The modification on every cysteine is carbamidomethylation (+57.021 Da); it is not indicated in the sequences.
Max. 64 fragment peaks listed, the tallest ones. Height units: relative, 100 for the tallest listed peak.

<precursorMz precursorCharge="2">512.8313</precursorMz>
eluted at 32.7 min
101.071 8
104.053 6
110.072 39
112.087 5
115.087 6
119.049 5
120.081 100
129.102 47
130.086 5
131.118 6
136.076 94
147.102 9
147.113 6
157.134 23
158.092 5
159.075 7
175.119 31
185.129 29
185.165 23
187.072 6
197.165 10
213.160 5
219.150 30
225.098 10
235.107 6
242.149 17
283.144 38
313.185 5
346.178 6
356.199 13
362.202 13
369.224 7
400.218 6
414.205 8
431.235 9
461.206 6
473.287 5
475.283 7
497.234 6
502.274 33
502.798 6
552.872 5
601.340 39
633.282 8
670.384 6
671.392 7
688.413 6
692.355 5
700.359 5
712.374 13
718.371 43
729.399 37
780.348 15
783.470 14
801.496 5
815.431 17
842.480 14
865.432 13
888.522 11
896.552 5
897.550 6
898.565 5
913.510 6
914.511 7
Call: KLLSTLPPR
Match probability: 85%
Chemical formula: C47H85N13O12; Precursor mass error: +3.9 ppm; Explained intensity: 7%; Bond coverage: 5 of 8; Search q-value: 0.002; Source protein: Flagellar associated protein (CHLRE_12g536600v5, A0A2K3D574); Cleavage: one end was not made by the enzyme
Assignments: y1 (175.12), y3 (369.22), y6 (670.38), y7 (783.47), y8 (896.55), y1-NH3 (158.09), imm R-NH3 (112.09)

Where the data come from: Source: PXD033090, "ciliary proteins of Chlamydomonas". The sample derives from Chlamydomonas reinhardtii. Conditions of this sample: strain: 21gr (CC-1690, mt+); genotype: wild type; material: cilia. Digestion was done with trypsin. Spectra from Q Exactive HF, fragmentation method HCD.